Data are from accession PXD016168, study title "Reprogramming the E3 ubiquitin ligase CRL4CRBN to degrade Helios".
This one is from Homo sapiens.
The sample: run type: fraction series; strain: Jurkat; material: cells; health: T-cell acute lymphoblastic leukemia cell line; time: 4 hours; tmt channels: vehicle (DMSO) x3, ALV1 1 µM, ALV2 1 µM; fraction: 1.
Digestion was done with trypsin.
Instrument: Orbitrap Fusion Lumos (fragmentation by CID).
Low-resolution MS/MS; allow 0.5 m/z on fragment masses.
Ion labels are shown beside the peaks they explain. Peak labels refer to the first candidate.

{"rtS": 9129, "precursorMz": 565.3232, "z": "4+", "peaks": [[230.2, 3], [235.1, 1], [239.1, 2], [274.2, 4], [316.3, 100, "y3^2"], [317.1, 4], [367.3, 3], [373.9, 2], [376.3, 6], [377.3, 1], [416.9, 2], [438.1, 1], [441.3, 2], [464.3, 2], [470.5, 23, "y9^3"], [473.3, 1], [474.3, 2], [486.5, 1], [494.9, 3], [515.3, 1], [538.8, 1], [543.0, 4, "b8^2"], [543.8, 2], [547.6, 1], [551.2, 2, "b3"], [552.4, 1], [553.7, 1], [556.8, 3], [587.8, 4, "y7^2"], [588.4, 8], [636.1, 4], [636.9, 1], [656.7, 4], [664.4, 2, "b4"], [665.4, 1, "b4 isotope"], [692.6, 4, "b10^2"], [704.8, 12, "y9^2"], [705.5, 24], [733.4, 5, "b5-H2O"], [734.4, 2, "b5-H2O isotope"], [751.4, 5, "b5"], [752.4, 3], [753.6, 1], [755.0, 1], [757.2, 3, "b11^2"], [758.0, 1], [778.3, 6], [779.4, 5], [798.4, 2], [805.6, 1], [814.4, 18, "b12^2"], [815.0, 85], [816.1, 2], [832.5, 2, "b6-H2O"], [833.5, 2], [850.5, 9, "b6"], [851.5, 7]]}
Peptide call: (tmt)-SSFLSVPHWIEDVRK(tmt)
Reliability: confident, 99%
Could also be: nothing close
PTMs: a TMT 6/10/11-plex tag on the N-terminus and a TMT 6/10/11-plex tag on K15
Molecular formula: C99[13C]8H166N24[15N]2O27
Error: +0.5 ppm
Share of listed intensity explained: 48%
Cleavages seen: 8 of 14
Neutral mass: 2257.264 Da
Stretches of unproven order: S1-F3, P7-H8, W9-I10, V13-K15